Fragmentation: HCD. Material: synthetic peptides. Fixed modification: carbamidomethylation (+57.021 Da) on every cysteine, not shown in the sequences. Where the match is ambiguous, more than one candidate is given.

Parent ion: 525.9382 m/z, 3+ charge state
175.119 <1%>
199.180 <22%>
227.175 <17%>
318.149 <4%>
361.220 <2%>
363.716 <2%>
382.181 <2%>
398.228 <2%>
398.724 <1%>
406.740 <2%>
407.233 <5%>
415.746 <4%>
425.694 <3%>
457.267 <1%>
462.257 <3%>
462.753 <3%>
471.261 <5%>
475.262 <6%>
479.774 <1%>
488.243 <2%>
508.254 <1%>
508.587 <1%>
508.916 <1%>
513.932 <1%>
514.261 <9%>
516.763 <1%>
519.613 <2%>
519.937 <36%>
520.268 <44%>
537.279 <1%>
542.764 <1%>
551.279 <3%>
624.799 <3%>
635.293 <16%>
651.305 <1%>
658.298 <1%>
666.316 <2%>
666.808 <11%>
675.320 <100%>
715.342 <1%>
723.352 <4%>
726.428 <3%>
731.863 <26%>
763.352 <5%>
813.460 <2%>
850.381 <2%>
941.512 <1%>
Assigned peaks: y1 = 175.119, a2 = 199.180, b2 = 227.175, y5++ = 318.149, y3 = 361.220, b6++ = 363.716, y6++ = 382.181, b7-H2O++ = 398.228, b7-NH3++ = 398.724, b7++ = 407.233, y7++ = 425.694, b8-H2O++ = 462.257, b8-NH3++ = 462.753, b8++ = 471.261, y4 = 475.262, y12+++ = 488.243, precursor-H2O+++ = 519.937, precursor-NH3+++ = 520.268, b9-NH3++ = 542.764, b9++ = 551.279, y10++ = 624.799, y5 = 635.293, y11-H2O++ = 666.316, y11-NH3++ = 666.808, y11++ = 675.320, y12-NH3++ = 723.352, b6 = 726.428, y12++ = 731.863, y6 = 763.352, b7 = 813.460, y7 = 850.381, b8 = 941.512
Best match: ILTRQNSQCNSVR (confidence 99%)
PTMs: only the fixed ones | Elemental formula: C62H110N24O22S | Theoretical neutral mass: 1574.7947 Da | Matched intensity: 92% | Bond coverage: 9 of 12 | Precursor neutral mass: 1574.793 Da | Order taken from the database: R4-N6, S11-V12